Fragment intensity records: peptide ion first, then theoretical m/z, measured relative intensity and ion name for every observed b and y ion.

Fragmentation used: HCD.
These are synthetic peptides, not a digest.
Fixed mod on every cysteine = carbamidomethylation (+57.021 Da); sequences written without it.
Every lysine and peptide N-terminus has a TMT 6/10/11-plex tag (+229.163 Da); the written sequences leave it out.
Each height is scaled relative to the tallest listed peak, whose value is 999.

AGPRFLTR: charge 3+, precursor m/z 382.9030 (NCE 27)
	120.081[849] (immonium F)
	175.119[879] (y1)
	268.663[120] (y4^2)
	276.167[410] (y2)
	301.207[160] (b1)
	306.195[789] (b4^2)
	358.229[999] (b2)
	379.729[300] (b5^2)
	389.251[669] (y3)
	423.751[250] (y7^2)
	436.271[509] (b6^2)
	486.795[739] (b7^2)
	536.319[809] (y4)

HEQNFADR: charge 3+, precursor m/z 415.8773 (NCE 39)
	175.119[799] (y1)
	184.118[290] (b1^2)
	248.639[210] (b2^2)
	290.146[270] (y2)
	312.669[200] (b3^2)
	361.183[500] (y3)
	367.229[999] (b1)
	369.690[70] (b4^2)
	496.272[470] (b2)
	508.251[290] (y4)
	622.294[200] (y5)
	624.330[90] (b3)
	738.373[60] (b4)
	750.353[40] (y6)

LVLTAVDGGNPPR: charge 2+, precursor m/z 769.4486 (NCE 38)
	175.119[70] (y1)
	272.172[20] (y2)
	343.254[639] (b1)
	369.224[280] (y3)
	442.323[509] (b2)
	483.267[20] (y4)
	555.407[270] (b3)
	597.310[999] (y6)
	656.454[170] (b4)
	712.337[70] (y7)
	727.492[160] (b5)
	811.406[70] (y8)
	826.560[90] (b6)
	882.443[120] (y9)
	941.587[210] (b7)
	983.490[190] (y10)
	998.608[20] (b8)
	1055.630[30] (b9)
	1096.575[220] (y11)
	1169.673[100] (b10)
	1195.643[210] (y12)
	1363.778[10] (b12)

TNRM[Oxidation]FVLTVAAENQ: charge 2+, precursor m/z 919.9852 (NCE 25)
	147.076[97] (y1)
	261.119[387] (y2)
	390.162[64] (y3)
	461.199[129] (y4)
	532.236[129] (y5)
	554.313[32] (b7^2)
	604.837[129] (b8^2)
	654.371[322] (b9^2)
	689.889[354] (b10^2)
	725.408[483] (b11^2)
	732.352[97] (y7)
	789.929[999] (b12^2)
	845.436[64] (y8)
	846.951[935] (b13^2)
	994.534[129] (b6)
	1107.618[129] (b7)
	1208.666[97] (b8)
	1307.734[193] (b9)
	1378.771[161] (b10)
	1449.809[97] (b11)
	1578.851[97] (b12)

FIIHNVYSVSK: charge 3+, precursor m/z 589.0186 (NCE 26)
	370.736[266] (b4^2)
	376.276[133] (y1)
	427.758[999] (b5^2)
	463.308[533] (y2)
	477.292[866] (b6^2)
	558.824[266] (b7^2)
	562.376[200] (y3)
	602.340[133] (b8^2)
	603.407[133] (b3)
	649.408[466] (y4)
	740.466[133] (b4)
	812.472[666] (y5)
	911.540[67] (y6)

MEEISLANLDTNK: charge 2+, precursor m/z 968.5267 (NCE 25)
	361.211[220] (b1)
	376.276[260] (y1)
	490.253[260] (b2)
	490.319[140] (y2)
	591.366[999] (y3)
	619.296[490] (b3)
	706.393[310] (y4)
	732.380[579] (b4)
	819.412[300] (b5)
	932.496[420] (b6)
	933.520[500] (y6)
	1003.533[460] (b7)
	1004.557[689] (y7)
	1204.673[689] (y9)
	1230.660[200] (b9)
	1317.758[250] (y10)
	1345.687[759] (b10)
	1446.800[240] (y11)
	1560.778[160] (b12)
	1575.843[170] (y12)

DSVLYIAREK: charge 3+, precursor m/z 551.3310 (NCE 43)
	331.213[20] (y3^2)
	345.197[270] (b1)
	366.732[50] (y4^2)
	376.276[350] (y1)
	423.274[30] (y5^2)
	432.229[300] (b2)
	504.806[50] (y6^2)
	505.318[360] (y2)
	531.298[679] (b3)
	561.348[80] (y7^2)
	574.337[80] (b8^2)
	610.882[50] (y8^2)
	638.859[20] (b9^2)
	644.382[999] (b4)
	654.398[260] (y9^2)
	661.419[10] (y3)
	732.457[50] (y4)
	807.445[370] (b5)
	845.541[40] (y5)
	920.529[60] (b6)
	991.566[90] (b7)
	1008.604[70] (y6)
	1121.688[40] (y7)